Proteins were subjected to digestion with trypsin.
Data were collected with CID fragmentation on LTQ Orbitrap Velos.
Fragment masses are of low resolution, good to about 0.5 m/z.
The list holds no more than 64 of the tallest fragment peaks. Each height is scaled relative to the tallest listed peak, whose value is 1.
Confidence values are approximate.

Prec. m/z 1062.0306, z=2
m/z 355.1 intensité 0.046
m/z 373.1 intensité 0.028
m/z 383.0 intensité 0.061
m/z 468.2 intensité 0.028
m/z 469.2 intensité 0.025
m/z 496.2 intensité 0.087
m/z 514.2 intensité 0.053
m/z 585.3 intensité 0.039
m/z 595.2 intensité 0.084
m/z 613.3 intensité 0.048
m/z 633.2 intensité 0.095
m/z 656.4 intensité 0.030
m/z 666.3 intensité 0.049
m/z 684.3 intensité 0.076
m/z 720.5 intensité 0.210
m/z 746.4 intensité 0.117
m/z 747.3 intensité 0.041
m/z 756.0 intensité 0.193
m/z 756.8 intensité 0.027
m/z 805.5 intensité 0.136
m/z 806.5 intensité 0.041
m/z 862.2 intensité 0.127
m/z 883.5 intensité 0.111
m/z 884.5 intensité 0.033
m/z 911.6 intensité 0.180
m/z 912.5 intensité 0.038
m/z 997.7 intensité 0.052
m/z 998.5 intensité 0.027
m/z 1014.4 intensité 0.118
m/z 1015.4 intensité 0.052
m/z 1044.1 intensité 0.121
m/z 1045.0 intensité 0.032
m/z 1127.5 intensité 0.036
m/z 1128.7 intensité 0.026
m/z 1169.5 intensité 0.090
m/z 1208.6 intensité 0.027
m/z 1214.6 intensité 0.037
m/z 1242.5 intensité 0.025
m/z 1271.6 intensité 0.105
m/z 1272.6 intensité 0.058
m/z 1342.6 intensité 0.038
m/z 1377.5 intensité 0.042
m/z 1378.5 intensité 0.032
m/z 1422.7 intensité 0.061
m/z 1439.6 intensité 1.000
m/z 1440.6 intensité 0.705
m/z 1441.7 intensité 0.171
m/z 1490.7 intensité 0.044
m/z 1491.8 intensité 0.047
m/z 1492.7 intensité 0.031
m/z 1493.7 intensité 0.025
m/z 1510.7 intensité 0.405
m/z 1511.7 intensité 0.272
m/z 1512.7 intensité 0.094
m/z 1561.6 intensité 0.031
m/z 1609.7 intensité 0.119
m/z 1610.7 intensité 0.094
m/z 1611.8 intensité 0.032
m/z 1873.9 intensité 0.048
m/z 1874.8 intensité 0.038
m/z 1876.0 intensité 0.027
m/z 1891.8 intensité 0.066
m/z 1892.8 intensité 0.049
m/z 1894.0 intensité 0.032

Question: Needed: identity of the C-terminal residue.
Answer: R (arginine).

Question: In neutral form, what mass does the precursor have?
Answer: The expression (m/z − 1.00728) × 2 evaluates to 2122.047 Da.

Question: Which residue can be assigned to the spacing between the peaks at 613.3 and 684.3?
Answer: Observed 71.0, residue mass 71.0, matched to alanine (A).

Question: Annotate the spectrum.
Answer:
1439.6: y14
1440.6: y14+i
1510.7: y15
1511.7: y15+i
720.5: y14^2
756.0: y15^2
911.6: y18^2
805.5: y16^2
862.2: y17^2
1609.7: y16
1014.4: y9
746.4: y7
883.5: y8
1271.6: y12
633.2: y6
1610.7: y16+i
496.2: b5-18
595.2: b6-18
684.3: b7
1891.8: b19
1422.7: y14-17
383.0: b4-18
1272.6: y12+i
514.2: b5
1015.4: y9+i
997.7: y20^2
666.3: b7-18
1892.8: b19+i
1873.9: b19-18
613.3: b6
1491.8: b15+i
1490.7: b15
1377.5: b14
747.3: y7+i
585.3: a6
1342.6: y13
1214.6: y11
1127.5: y10
884.5: y8+i
1378.5: b14+i
1561.6: b16
656.4: a7
373.1: a4
1128.7: y10+i

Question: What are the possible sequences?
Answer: EGDVIVAPAGSIMHLANTDGR [almost certain, 99%]

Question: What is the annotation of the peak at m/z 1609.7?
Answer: That's y16 at m/z 1609.7, in other words the last 16 residues (VAPAGSIMHLANTDGR), charge 1+.

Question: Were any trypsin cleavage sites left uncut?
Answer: It has none.

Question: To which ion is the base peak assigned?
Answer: m/z 1439.6, ion y14, the last 14 residues (PAGSIMHLANTDGR), charge 1+.

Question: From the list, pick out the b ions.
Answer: b5, b6, b7, b14, b15, b16 and b19.